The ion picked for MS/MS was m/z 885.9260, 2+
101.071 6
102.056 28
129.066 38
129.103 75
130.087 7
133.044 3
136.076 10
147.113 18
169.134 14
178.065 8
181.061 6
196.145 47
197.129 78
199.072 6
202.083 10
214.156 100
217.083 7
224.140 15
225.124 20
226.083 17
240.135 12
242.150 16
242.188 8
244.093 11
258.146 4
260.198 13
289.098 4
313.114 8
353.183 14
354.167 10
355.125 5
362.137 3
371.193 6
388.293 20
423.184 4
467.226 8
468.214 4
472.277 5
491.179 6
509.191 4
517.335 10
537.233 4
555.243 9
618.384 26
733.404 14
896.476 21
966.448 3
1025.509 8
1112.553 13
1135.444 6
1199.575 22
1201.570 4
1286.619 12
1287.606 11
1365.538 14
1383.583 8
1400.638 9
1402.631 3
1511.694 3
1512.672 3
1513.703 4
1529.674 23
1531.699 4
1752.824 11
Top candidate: QIENSSSEYDTEKLK
Confidence in the match: 99%
PTMs: none
Formula: C74H119N19O31
Source protein: Chaperonin GroEL (groEL, A0AA87TFM2)
Precursor neutral mass: 1769.837 Da
Peaks accounted for: a_1+ 101.07, E immonium 102.06, y_1-H2O+ 129.10, y_1-NH3+ 130.09, Y immonium 136.08, y_1+ 147.11, SE-H2O internal 199.07, NS internal 202.08, a_2+ 214.16, SE internal 217.08, b_2-H2O+ 224.14, b_2-NH3+ 225.12, EN-H2O internal 226.08, EK-H2O internal 240.14, b_2+ 242.15, y_2-H2O+ 242.19, EN internal 244.09, EK internal 258.15, y_2+ 260.20, b_3-H2O+ 353.18, b_3-NH3+ 354.17, b_3+ 371.19, y_3+ 388.29, b_4-H2O+ 467.23, b_4-NH3+ 468.21, TEKL internal 472.28, EYDT internal 509.19, y_4+ 517.34, b_5-NH3+ 555.24, y_5+ 618.38, y_6+ 733.40, y_7+ 896.48, y_8+ 1025.51, y_9+ 1112.55, b_10-H2O+ 1135.44, y_10+ 1199.58, y_11+ 1286.62, b_12-H2O+ 1365.54, y_12+ 1400.64, y_13-H2O+ 1511.69, y_13-NH3+ 1512.67, y_13+ 1529.67

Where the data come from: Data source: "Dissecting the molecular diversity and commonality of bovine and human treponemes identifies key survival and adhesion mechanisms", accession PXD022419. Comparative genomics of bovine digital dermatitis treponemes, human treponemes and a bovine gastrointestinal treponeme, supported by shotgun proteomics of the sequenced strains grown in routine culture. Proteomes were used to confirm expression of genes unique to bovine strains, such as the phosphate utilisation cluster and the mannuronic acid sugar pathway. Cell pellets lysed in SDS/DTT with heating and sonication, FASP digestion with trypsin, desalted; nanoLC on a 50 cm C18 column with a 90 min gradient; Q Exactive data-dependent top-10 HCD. The sample: organism: Treponema sp. T19; material: cell pellet. The protease here was trypsin. The instrument in this experiment was Q Exactive.